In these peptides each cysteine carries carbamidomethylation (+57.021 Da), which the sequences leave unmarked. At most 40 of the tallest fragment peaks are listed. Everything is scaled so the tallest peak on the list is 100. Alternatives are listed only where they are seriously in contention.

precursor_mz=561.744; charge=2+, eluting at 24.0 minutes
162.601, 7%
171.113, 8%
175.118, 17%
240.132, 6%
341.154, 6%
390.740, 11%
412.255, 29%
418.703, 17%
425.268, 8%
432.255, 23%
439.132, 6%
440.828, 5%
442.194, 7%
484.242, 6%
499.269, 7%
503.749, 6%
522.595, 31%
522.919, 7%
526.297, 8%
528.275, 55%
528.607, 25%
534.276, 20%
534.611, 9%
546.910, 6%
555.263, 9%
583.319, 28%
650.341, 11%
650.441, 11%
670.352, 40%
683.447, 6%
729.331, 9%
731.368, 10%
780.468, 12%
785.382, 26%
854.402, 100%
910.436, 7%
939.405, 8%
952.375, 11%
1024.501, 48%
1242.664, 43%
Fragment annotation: b2 (171.113), b3-H3PO4 (240.132), y4 (412.255), b5-H3PO4 (442.194), y11-H3PO4++ (484.242), y6 (526.297), y7 (583.319), y8 (670.352), y9 (785.382), y10-H3PO4 (854.402), y10 (952.375)
Proposed sequence: GLS[+79.9663]DSGGGPPAK
Confidence: 99%
Other contenders: none in contention
Bond coverage: 6 of 11
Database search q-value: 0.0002

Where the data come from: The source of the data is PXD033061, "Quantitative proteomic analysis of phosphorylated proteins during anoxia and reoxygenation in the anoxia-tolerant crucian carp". This sample is of Carassius carassius origin. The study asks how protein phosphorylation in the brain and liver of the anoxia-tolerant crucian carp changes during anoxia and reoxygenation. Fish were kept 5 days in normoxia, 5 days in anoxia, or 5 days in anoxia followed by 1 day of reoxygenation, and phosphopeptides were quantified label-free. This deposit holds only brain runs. Digestion protease: trypsin. Note that the instrument was Q Exactive.